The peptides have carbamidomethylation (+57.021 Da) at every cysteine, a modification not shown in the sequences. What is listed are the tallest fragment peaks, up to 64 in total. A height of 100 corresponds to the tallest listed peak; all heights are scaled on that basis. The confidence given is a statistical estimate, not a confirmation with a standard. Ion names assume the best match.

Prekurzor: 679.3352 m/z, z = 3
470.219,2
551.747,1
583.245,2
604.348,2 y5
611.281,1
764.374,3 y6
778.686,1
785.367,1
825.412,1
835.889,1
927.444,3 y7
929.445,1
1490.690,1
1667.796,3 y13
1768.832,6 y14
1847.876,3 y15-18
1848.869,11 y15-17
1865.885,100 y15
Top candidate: GLPTVRPCNNYCLNVMK
Confidence: 90%
Mods: only the fixed ones
Monoisotopic mass: 2034.9802 Da
Precursor mass error: +1.8 ppm
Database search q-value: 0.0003
Source protein: Glypican-6 (GPC6, Q9Y625)
Organism: Homo sapiens
Measured neutral mass: 2034.984 Da

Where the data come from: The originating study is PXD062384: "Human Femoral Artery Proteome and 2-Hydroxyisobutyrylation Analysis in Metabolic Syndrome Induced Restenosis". This sample is of Homo sapiens origin. Digestion: trypsin. Mass spectrometer used: timsTOF Pro. Peaks come from MaxQuant's processed lists, in which most multiply charged fragments are given as 1+.